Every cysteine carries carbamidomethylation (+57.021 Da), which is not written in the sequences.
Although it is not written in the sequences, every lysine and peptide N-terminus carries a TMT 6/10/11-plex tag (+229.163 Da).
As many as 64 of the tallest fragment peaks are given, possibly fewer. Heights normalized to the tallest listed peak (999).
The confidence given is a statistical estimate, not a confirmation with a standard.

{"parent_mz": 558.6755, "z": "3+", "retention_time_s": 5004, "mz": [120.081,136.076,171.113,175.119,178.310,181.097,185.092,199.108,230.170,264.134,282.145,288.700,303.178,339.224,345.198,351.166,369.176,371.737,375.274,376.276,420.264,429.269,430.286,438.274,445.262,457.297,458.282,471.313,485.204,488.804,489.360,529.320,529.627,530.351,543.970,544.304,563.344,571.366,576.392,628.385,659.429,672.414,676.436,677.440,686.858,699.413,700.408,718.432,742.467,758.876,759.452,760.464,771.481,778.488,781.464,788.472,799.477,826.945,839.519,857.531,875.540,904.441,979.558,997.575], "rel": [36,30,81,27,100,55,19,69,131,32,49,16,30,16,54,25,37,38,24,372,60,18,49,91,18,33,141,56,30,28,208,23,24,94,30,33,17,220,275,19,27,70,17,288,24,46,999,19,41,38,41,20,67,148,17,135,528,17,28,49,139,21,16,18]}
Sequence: DILEVPTTSLK
Confidence: 99%
Modifications: only the fixed ones; Formula: C70[13C]8H134N14[15N]2O23; Precursor error: +1.8 ppm; Share of listed intensity explained: 75%; Cleavages seen: 10 of 10; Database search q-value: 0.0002; Organism: Arabidopsis thaliana; Order taken from the database: none
Peak identities: b4 at 700.41 | b5 at 799.48 | y1 at 376.28 | y4 at 677.44 | y3 at 576.39 | b3 at 571.37 | y2 at 489.36 | y5 at 778.49 | b2 at 458.28 | y6 at 875.54 | tag ion at 230.17 | y6++ at 438.27 | internal-PT-CO at 171.11 | a4 at 672.41 | internal-PT at 199.11 | a5 at 771.48 | internal-PT-H2O at 181.10 | b1 at 345.20 | y6-H2O at 857.53 | a2 at 430.29 | y4-H2O at 659.43 | y6-H2O++ at 429.27 | b7 at 997.58 | b5-H2O at 781.46 | y4++ at 339.22 | y3++ at 288.70

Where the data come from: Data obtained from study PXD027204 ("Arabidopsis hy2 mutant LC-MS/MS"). The biological source of the sample is Arabidopsis thaliana. Experimental condition: strain: Col-4; material: seedlings; genotype: wild type; medium: half-strength Murashige and Skoog, 1% sucrose, agar; fraction: 5. The peptides result from digestion with trypsin. Setup: Orbitrap Fusion Lumos, HCD.